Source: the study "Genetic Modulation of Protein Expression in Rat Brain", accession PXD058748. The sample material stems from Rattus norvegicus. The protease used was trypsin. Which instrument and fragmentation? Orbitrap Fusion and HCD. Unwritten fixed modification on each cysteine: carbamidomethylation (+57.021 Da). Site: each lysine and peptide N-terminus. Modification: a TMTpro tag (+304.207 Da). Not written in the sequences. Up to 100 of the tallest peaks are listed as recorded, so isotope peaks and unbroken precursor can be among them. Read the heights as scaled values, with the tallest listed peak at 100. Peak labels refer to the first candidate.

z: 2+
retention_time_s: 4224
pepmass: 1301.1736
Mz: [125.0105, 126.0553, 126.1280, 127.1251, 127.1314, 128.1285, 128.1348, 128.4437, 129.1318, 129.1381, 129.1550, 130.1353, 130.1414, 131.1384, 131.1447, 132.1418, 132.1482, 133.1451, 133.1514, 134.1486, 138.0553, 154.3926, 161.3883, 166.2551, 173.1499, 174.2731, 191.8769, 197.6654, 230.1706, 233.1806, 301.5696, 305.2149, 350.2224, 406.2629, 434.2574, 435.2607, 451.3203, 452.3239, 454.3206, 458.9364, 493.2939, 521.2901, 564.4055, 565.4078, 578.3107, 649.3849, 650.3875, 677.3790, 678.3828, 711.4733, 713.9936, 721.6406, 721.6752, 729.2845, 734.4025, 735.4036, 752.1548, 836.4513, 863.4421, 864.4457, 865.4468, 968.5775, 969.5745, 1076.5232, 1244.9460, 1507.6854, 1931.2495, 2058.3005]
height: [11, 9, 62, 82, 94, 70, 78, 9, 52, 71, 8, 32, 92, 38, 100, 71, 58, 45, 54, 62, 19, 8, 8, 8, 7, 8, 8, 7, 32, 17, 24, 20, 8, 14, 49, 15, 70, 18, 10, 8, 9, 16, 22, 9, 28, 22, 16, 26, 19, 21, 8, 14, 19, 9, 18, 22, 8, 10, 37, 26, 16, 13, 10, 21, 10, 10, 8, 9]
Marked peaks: 451.3203 [y1+ +K]; 564.4055 [y2+ +L]; 711.4733 [y3+ +F]; 968.5775 [y6+ +AGE]; 434.2574 [b1+ +E]; 521.2901 [b2+ +S]; 578.3107 [b3+ +G]; 677.3790 [b4+ +V]; 734.4025 [b5+ +G]; 863.4421 [b6+ +E]; 406.2629 [a1+]; 493.2939 [a2+]; 649.3849 [a4+]; 305.2149 [cleaved tag]; 126.1280 [reporter]; 127.1251 [reporter]; 127.1314 [reporter]; 128.1285 [reporter]; 128.1348 [reporter]; 129.1318 [reporter]; 129.1381 [reporter]; 130.1353 [reporter]; 130.1414 [reporter]; 131.1384 [reporter]; 131.1447 [reporter]; 132.1418 [reporter]; 132.1482 [reporter]; 133.1451 [reporter]; 133.1514 [reporter]; 134.1486 [reporter]; 435.2607 [b1+ isotope]; 452.3239 [y1+ isotope]; 565.4078 [y2+ isotope]; 650.3875 [a4+ isotope]; 678.3828 [b4+ isotope]; 864.4457 [b6+ isotope]; 865.4468 [b6+ 2nd isotope]; 969.5745 [y6+ isotope]
Assignment: ESGVGEPDWSGVEAGEFLK
Estimated probability: 0.99
Formula: C104[13C]14H179N23[15N]4O38
Error: +2.7 ppm
Matched intensity: 81%
Bond coverage: 10 of 18
Species: Rattus norvegicus
Neutral mass: 2600.333 Da